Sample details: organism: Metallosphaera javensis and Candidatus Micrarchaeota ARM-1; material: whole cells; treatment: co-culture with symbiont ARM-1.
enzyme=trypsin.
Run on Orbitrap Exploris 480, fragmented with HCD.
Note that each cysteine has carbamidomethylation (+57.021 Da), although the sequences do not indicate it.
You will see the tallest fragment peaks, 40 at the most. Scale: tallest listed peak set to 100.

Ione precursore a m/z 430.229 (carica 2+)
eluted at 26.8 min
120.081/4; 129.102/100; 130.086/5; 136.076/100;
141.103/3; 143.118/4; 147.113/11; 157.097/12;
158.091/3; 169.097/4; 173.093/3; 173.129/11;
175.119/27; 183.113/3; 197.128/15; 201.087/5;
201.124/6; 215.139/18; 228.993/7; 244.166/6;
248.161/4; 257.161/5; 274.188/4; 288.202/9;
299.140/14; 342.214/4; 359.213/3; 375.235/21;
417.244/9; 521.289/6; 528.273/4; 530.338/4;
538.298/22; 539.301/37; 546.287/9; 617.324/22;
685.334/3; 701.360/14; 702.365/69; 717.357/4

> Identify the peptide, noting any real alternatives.
ELAEEIR (strong)

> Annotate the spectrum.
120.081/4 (none); 129.102/100 (none); 130.086/5 (none); 136.076/100 (none);
141.103/3 (none); 143.118/4 (none); 147.113/11 (none); 157.097/12 (none);
158.091/3 (y1-NH3); 169.097/4 (none); 173.093/3 (none); 173.129/11 (none);
175.119/27 (y1); 183.113/3 (none); 197.128/15 (none); 201.087/5 (none);
201.124/6 (none); 215.139/18 (a2); 228.993/7 (none); 244.166/6 (none);
248.161/4 (none); 257.161/5 (none); 274.188/4 (none); 288.202/9 (y2);
299.140/14 (none); 342.214/4 (none); 359.213/3 (none); 375.235/21 (none);
417.244/9 (y3); 521.289/6 (none); 528.273/4 (y4-H2O); 530.338/4 (none);
538.298/22 (none); 539.301/37 (none); 546.287/9 (y4); 617.324/22 (y5);
685.334/3 (b6); 701.360/14 (none); 702.365/69 (none); 717.357/4 (none)